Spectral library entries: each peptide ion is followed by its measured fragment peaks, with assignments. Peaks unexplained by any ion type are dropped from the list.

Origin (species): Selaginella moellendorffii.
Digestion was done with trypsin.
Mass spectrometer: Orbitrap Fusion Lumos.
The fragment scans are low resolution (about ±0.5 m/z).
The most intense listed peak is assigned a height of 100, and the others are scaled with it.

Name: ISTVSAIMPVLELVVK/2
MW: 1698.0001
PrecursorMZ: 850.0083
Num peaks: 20
541.38 11 b6-H2O
559.45 6 b6
654.51 17 b7-H2O
672.49 13 b7
673.64 4 b7 isotope
700.66 4 y6
741.23 24 y14-H2O^2
785.65 20 b8-H2O
786.70 5 b8-H2O isotope
803.66 11 b8
896.80 83 y8
897.79 28 y8 isotope
1027.84 100 y9
1028.83 29 y9 isotope
1140.97 60 y10
1141.94 23 y10 isotope
1211.96 19 y11
1212.94 7 y11 isotope
1299.04 37 y12
1300.09 14 y12 isotope
Posterior probability: 0.99

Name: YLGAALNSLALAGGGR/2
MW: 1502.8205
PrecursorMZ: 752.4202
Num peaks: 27
346.24 35 y4
417.30 43 y5
476.34 19 b5
530.44 51 y6
531.40 23 y6 isotope
589.53 38 b6
601.48 49 y7
602.42 25 y7 isotope
614.72 28 y14^2
686.50 19 b7-NH3
714.69 22 y8
743.83 100 precursor-H2O^2
801.69 47 y9
903.68 29 b9
904.80 21 b9 isotope
915.69 84 y10
957.75 22 b10-NH3
974.71 21 b10
1028.79 64 y11
1029.79 50 y11 isotope
1087.84 29 b11
1088.89 20 b11 isotope
1099.89 52 y12
1100.87 37 y12 isotope
1158.83 27 b12
1227.94 43 y14
1228.94 41 y14 isotope
Posterior probability: 0.99

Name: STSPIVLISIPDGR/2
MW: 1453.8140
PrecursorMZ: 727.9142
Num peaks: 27
444.34 64 y4
445.45 11 y4 isotope
557.49 46 y5
567.47 11 b6-H2O
585.42 16 b6
590.68 39 y11^2
634.18 23 y12^2
644.54 71 y6
645.54 19 y6 isotope
680.60 19 b7-H2O
698.52 20 b7
719.19 100 precursor-H2O^2
757.68 46 y7
758.55 18 y7 isotope
793.66 21 b8-H2O
811.71 25 b8
812.75 11 b8 isotope
870.75 50 y8
871.72 17 y8 isotope
880.69 29 b9-H2O
881.71 12 b9-H2O isotope
898.76 22 b9
969.81 18 y9
993.83 50 b10-H2O
994.74 14 b10-H2O isotope
1011.80 19 b10
1179.98 12 y11
Posterior probability: 0.99